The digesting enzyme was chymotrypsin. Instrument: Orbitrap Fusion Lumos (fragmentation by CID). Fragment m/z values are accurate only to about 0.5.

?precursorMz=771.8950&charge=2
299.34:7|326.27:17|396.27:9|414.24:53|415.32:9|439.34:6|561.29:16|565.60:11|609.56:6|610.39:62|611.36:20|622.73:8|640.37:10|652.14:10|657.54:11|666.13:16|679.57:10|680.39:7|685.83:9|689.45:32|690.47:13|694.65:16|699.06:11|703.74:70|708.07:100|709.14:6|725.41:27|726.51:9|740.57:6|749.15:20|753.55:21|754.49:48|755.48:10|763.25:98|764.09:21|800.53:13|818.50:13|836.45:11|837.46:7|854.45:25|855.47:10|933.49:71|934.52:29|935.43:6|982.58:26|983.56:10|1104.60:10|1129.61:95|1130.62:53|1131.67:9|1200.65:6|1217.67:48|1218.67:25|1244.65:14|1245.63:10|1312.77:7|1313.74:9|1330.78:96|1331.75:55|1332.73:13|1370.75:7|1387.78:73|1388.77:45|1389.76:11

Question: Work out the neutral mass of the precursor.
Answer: Take the m/z, subtract 1.00728, multiply what remains by 2, and you get 1541.775 Da.

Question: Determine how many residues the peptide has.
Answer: The peptide is 14 residues long.

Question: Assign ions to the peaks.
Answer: [(326.27, "y3 +LGH"), (439.34, "y4 +I"), (610.39, "y6 +GN"), (725.41, "y7 +D"), (854.45, "y8 +E"), (982.58, "y9 +K"), (1129.61, "y10 +F"), (565.60, "y10++"), (1244.65, "y11 +D"), (622.73, "y11++"), (679.57, "y12++ +I"), (708.07, "y13++ +G"), (299.34, "b3 +KGI"), (414.24, "b4 +D"), (561.29, "b5 +F"), (689.45, "b6 +K"), (818.50, "b7 +E"), (933.49, "b8 +D"), (1104.60, "b10 +GN"), (1217.67, "b11 +I"), (609.56, "b11++"), (1330.78, "b12 +L"), (666.13, "b12++"), (1387.78, "b13 +G"), (694.65, "b13++"), (836.45, "y8-H2O"), (699.06, "y13-H2O++"), (396.27, "b4-H2O"), (800.53, "b7-H2O"), (1200.65, "b11-NH3"), (1312.77, "b12-H2O"), (1313.74, "b12-NH3"), (1370.75, "b13-NH3"), (763.25, "precursor-H2O++"), (415.32, "b4 isotope"), (611.36, "y6 isotope"), (690.47, "b6 isotope"), (726.51, "y7 isotope"), (855.47, "y8 isotope"), (934.52, "b8 isotope"), (983.56, "y9 isotope"), (1130.62, "y10 isotope"), (1218.67, "b11 isotope"), (1245.63, "y11 isotope"), (1331.75, "b12 isotope"), (1388.77, "b13 isotope")]

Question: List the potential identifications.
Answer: KGIDFKEDGNILGH (0.99)

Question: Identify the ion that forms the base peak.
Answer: The signal at m/z 708.07 corresponds to y13++, namely the last 13 residues (GIDFKEDGNILGH), charge 2+.

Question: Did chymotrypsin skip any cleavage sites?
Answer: The chain stayed uncut after F5 and L12, which makes 2.